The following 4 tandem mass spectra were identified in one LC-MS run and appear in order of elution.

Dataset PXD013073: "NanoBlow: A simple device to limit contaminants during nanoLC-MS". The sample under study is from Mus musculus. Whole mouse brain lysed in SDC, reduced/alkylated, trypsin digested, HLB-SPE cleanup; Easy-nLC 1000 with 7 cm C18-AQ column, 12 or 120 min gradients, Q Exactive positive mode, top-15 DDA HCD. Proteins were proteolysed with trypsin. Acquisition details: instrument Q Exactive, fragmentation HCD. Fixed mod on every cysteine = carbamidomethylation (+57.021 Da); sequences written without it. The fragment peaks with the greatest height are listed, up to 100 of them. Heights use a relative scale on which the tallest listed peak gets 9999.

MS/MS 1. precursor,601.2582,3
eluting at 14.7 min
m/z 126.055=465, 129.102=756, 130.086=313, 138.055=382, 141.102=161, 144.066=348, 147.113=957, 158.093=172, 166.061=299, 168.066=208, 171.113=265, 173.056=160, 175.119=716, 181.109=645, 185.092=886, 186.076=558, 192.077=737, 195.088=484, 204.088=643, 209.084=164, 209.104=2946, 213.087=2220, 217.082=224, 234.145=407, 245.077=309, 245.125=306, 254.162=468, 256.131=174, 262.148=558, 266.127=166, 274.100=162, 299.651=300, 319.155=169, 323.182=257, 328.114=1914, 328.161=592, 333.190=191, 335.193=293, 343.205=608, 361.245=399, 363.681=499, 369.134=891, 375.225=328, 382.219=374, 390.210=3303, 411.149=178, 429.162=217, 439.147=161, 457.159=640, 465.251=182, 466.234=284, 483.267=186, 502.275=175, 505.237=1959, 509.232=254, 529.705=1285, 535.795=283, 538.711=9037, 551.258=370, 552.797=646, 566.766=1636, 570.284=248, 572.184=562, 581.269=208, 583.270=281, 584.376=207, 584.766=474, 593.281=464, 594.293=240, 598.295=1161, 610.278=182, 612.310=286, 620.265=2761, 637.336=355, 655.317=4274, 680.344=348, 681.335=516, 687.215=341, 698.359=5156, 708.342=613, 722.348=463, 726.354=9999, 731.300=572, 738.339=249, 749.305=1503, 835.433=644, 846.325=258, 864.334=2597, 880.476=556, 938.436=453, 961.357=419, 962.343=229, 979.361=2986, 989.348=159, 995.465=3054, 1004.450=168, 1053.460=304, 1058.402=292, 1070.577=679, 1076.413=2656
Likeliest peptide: RPGATDGAPDDEDDGASR
Est. probability: 99%
Share of listed intensity explained: 70%
Labelled peaks:
b8	726.35
y10^2+	538.71
a8	698.36
b7	655.32
y4	390.21
y9	979.36
y6	620.27
y10	1076.41
y8	864.33
int PD	213.09
y5	505.24
int PDD	328.11
y7	749.31
y10-H2O^2+	529.71
b6	598.30
int PD-CO	185.09
y1	175.12
int PDDE	457.16
b8-H2O	708.34
b7^2+	328.16
y7-H2O	731.30
int PDDED	572.18
y2	262.15
b8^2+	363.68
b2	254.16
b10	938.44
y9-H2O	961.36
b4	382.22
int PDDEDD	687.22
int DE	245.08
y2-NH3	245.13
b11	1053.46
b6^2+	299.65
y10-H2O	1058.40
y8-H2O	846.33
y9-NH3	962.34
int TD	217.08
b6-NH3	581.27
y3	333.19
b5	483.27
y1-NH3	158.09
b7-H2O^2+	319.16
int DG	173.06

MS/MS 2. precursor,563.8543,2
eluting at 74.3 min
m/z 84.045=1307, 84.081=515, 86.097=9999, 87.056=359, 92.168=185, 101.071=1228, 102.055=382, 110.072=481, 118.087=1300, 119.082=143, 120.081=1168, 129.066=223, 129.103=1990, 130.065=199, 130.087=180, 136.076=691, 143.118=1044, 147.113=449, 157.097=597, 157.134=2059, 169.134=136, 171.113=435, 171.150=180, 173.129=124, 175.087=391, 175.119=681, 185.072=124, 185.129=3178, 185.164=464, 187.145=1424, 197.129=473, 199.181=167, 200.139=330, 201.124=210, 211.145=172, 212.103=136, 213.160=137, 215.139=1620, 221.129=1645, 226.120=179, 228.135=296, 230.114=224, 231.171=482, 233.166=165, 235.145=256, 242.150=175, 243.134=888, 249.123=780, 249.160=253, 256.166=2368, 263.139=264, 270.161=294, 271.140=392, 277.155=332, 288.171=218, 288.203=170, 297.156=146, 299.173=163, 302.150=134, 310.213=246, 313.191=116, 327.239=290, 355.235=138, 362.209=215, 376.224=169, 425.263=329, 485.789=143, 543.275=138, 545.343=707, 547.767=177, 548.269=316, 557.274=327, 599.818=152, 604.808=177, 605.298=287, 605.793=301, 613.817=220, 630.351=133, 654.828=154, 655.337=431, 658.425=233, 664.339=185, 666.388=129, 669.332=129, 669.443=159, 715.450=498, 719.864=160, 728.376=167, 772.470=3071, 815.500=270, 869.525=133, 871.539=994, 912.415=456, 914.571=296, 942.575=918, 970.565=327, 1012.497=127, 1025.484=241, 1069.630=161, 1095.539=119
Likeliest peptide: ALAVGGLGSIIR
Est. probability: 99%
Share of listed intensity explained: 51%; Source protein: Actin-related protein 2/3 complex subunit 5-like protein (Arpc5l, Q9D898)
Labelled peaks:
immonium L/I	86.10
b2	185.13
y8	772.47
b3	256.17
a2	157.13
int VG-CO	129.10
int AV-CO	143.12
y9	871.54
y10	942.58
y5	545.34
y1	175.12
int VG	157.10
y7	715.45
int AV	171.11
int AVG	228.14
a4	327.24
y6	658.43
int SI	201.12
y2	288.20
b4	355.24
int SI-CO	173.13

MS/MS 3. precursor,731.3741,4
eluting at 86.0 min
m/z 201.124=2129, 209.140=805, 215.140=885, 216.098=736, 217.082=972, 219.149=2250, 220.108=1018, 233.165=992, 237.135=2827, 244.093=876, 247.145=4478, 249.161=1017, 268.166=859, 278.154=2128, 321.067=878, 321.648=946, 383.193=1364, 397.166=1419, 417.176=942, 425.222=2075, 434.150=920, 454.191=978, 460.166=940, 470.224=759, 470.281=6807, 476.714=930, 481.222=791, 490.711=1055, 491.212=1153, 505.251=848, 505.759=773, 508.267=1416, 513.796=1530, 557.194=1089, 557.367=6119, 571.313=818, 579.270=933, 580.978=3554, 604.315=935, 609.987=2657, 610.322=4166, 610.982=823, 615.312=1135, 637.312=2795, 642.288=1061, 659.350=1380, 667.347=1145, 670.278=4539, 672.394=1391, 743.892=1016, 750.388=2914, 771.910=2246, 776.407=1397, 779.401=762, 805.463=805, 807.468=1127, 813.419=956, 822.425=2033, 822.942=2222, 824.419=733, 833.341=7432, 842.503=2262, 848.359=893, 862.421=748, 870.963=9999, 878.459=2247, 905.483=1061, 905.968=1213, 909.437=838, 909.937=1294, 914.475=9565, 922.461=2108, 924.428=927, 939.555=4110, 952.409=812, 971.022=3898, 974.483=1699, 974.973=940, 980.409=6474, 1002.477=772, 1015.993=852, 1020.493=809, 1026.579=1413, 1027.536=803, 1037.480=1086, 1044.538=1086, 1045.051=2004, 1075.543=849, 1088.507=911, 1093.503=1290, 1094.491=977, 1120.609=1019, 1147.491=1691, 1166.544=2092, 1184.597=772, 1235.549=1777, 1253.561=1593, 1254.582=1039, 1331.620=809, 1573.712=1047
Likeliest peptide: VHCCLYFISPFGHGLRPLDVEFMK
Est. probability: 90%
Share of listed intensity explained: 19%; Source protein: Septin-4 (Septin4, P28661)
Labelled peaks:
b6	833.34
b7	980.41
b5	670.28
b2	237.14
y2	278.15
y3	425.22
b3	397.17
b8	1093.50
b7^2+ M+1	491.21
b4	557.19
a5	642.29
b7^2+	490.71
b6^2+	417.18
a2	209.14

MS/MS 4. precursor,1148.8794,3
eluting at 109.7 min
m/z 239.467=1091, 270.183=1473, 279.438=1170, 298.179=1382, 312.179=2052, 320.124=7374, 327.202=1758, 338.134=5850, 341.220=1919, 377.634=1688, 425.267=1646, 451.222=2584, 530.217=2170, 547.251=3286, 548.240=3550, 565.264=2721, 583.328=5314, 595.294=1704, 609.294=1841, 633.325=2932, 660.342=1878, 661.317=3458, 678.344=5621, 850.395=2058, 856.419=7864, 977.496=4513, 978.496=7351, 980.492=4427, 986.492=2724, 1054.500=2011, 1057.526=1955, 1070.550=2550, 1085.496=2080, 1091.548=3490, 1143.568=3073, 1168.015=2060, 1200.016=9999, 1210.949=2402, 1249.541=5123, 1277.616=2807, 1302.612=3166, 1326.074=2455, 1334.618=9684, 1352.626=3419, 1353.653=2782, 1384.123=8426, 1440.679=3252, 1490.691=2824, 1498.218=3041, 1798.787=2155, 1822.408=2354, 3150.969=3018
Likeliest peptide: SSYLNIVGLVGSIDNDFCGTDM(ox)TIGTDSALHR
Est. probability: 90%
Share of listed intensity explained: 60%; Source protein: ATP-dependent 6-phosphofructokinase, muscle type (Pfkm, P47857)
Labelled peaks:
y22^2+	1200.02
y25^2+	1334.62
y26^2+	1384.12
y8	856.42
b3-H2O	320.12
b3	338.13
b6	678.34
y5	583.33
y23^2+	1249.54
b5-NH3	548.24
b6-NH3	661.32
b5-H2O	547.25
y27^2+	1440.68
y14	1490.69
b5	565.26
b4	451.22
y10	1070.55
y25-NH3^2+	1326.07
y22-CH4SO^2+	1168.02
y2	312.18
int LNI	341.22
b6-H2O	660.34
y11^2+	609.29
int NIV	327.20
y3	425.27
int IVG	270.18